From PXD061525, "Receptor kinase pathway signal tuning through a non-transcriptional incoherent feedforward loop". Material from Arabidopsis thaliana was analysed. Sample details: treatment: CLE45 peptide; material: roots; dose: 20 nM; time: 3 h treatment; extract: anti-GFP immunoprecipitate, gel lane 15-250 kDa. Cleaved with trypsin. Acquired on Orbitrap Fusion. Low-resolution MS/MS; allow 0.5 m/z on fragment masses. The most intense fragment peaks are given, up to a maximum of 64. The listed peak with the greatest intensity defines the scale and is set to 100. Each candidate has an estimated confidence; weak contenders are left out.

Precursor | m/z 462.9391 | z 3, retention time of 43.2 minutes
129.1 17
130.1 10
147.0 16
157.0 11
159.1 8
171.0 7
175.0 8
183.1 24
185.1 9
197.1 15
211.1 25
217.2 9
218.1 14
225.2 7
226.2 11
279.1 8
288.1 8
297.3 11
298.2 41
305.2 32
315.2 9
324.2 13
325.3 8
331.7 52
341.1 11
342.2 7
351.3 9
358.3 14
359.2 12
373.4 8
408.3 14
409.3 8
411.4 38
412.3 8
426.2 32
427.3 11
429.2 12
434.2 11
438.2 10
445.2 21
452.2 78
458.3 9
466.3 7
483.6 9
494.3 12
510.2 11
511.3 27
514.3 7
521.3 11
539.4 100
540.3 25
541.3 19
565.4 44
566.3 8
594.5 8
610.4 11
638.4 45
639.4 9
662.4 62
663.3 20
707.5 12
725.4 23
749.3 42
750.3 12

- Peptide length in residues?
  13 residues in total.

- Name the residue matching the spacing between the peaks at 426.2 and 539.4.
  Difference 113.2, in line with leucine or isoleucine (L/I) (residue mass 113.1).

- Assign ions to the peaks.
  129.1 (y(1)-H2O), 147.0 (y(1)), 218.1 (y(2)), 226.2 (b(2)), 288.1 (y(3)-NH3), 305.2 (y(3)), 331.7 (y(6)^2), 408.3 (b(4)-H2O), 426.2 (b(4)), 427.3 (b(4) 13C), 452.2 (y(4)), 511.3 (a(5)), 521.3 (b(5)-H2O), 539.4 (b(5)), 540.3 (b(5) 13C), 565.4 (y(5)), 566.3 (y(5) 13C), 638.4 (b(6)), 639.4 (b(6) 13C), 662.4 (y(6)), 663.3 (y(6) 13C), 707.5 (b(7)-H2O), 725.4 (b(7)), 749.3 (y(7)), 750.3 (y(7) 13C)

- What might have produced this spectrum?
  KPAEIVSPLFSAK
Estimated confidence: firm, 99%

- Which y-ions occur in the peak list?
  y1, y2, y3, y4, y5, y6 and y7.

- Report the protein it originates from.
  DEAD-box ATP-dependent RNA helicase 47, mitochondrial (RH47, Q8W4E1), residues 98 to 110; the same sequence is also encoded elsewhere (other genes: 3).

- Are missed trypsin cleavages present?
  Count: 0.

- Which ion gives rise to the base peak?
  The ion b(5) accounts for m/z 539.4: the first 5 residues (KPAEI), charge 1+.